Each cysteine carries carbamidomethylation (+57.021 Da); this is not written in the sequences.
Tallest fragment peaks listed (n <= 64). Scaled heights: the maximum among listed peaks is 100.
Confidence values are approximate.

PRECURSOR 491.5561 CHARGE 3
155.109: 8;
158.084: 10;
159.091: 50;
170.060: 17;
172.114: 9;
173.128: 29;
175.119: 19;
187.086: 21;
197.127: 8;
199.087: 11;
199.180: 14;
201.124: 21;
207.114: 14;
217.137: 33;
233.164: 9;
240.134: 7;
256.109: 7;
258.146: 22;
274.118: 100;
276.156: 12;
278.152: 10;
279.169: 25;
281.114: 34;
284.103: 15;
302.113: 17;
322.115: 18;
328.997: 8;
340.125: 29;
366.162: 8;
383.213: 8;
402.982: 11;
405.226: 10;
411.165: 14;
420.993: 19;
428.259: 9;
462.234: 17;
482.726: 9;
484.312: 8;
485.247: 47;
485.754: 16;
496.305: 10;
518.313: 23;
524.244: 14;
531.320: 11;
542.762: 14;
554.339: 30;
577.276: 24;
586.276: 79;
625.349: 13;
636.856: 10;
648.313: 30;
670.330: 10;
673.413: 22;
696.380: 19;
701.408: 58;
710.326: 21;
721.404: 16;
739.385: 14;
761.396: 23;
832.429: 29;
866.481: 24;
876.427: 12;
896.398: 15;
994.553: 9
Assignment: DWSDHALWWEK 0.99
Mods: none
Mass error: -3.8 ppm
Explained intensity: 41%
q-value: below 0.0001
Organism: Cricetulus griseus
Neutral mass: 1471.646 Da
Residues whose order the peaks leave open: D1-W2, E10-K11
Labelled peaks: a(2)+ (274.118); y(9)++ (586.276); immonium W (159.091); y(7)++ (485.247); y(4)+ (648.313); y(6)+ (832.429); internal-SDH (340.125); y(9)-H2O++ (577.276); y(5)+ (761.396); y(2)-H2O+ (258.146); internal-SDH-H2O (322.115); b(2)+ (302.113); y(3)+ (462.234); b(2)-H2O+ (284.103); y(8)++ (542.762); y(2)+ (276.156)

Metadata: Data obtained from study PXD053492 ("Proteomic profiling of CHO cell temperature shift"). Sample: Cricetulus griseus. Sample conditions: strain: CHO-K1 (monoclonal antibody producing); material: cells; medium: SFM-II; treatment: temperature shift to 31 °C. Enzymatic digestion was performed using trypsin. Instrument: Orbitrap Eclipse (fragmentation by HCD).